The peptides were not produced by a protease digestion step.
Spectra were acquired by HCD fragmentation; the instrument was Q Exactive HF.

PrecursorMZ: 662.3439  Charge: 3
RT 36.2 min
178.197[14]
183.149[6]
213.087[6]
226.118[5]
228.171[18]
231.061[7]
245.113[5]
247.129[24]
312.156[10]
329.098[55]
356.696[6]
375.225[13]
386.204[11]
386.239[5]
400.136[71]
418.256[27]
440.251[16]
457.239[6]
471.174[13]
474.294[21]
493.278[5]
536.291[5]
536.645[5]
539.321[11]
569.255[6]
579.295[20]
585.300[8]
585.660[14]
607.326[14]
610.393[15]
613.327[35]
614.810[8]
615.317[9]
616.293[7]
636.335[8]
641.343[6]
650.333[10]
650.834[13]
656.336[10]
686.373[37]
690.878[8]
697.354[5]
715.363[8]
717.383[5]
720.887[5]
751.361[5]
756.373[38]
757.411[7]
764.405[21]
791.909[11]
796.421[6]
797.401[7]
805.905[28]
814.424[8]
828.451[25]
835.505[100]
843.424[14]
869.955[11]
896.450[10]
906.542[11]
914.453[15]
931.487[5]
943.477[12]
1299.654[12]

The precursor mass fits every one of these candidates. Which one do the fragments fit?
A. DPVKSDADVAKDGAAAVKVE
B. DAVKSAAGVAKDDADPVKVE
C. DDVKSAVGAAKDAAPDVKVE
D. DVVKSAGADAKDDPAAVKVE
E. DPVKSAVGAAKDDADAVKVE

Answer: C (DDVKSAVGAAKDAAPDVKVE). Number of matched b and y ions: 9 for A, 11 for B, 23 for C, 12 for D and 9 for E.

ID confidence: 0.99
Annotation: b(16)^2 at 756.373 | y(6) at 686.373 | b(17)^2 at 805.905 | y(8) at 828.451 | y(2) at 247.129 | y(4) at 474.294 | y(16)^2 at 764.405 | b(12)^2 at 579.295 | internal VK at 228.171 | internal PDVK at 440.251 | b(10) at 914.453 | b(9) at 843.424 | y(18)^3 at 585.660 | y(12)^2 at 607.326 | b(14)^2 M+1 at 650.834 | y(3) at 375.225 | b(14) at 1299.654 | y(9) at 943.477 | internal PDVKV at 539.321 | internal AAKD at 386.204 | b(18)^2 at 869.955 | b(14)^2 at 650.333 | b(10)-18 at 896.450 | internal PDV at 312.156 | parent-18^3 at 656.336 | b(13)^2 M+1 at 615.317 | b(7) at 715.363 | b(13)^2 at 614.810 | b(2) at 231.061 | b(17)-17^2 at 797.401 | y(7) at 757.411 | b(6) at 616.293 | internal PD at 213.087 | y(10)^2 at 536.291 | b(7)-18 at 697.354 | internal VKSA at 386.239 | y(15)^2 at 720.887